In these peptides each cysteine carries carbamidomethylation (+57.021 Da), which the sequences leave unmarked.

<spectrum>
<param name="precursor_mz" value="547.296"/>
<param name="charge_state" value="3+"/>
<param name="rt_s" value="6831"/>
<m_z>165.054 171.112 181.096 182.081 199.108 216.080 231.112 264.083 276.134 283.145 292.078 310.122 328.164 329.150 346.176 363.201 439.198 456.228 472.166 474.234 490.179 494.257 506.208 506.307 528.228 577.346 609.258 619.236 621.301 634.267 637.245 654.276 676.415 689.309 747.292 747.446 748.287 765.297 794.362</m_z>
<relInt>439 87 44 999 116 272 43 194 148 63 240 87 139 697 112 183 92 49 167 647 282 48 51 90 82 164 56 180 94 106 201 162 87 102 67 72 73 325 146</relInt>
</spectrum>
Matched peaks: 506.307 [y4] | 577.346 [y5 +A] | 676.415 [y6 +V] | 747.446 [y7 +A] | 794.362 [b8]
Assignment: LDQPDPGAVAVAAIFR (fairly high, 90%)
Formula: C74H118N20O22; Intensity explained: 8%; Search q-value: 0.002; Measured neutral mass: 1638.866 Da; Order not shown by the fragments: L1-A8, A13-R16

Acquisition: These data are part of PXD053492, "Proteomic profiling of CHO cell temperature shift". The sample was obtained from Cricetulus griseus. Conditions of this sample: strain: CHO-K1 (monoclonal antibody producing); material: cells; medium: SFM-II; treatment: 37 °C (no shift). The protein sample was treated with trypsin for digestion. Fragment spectra were generated by HCD and measured on Orbitrap Eclipse.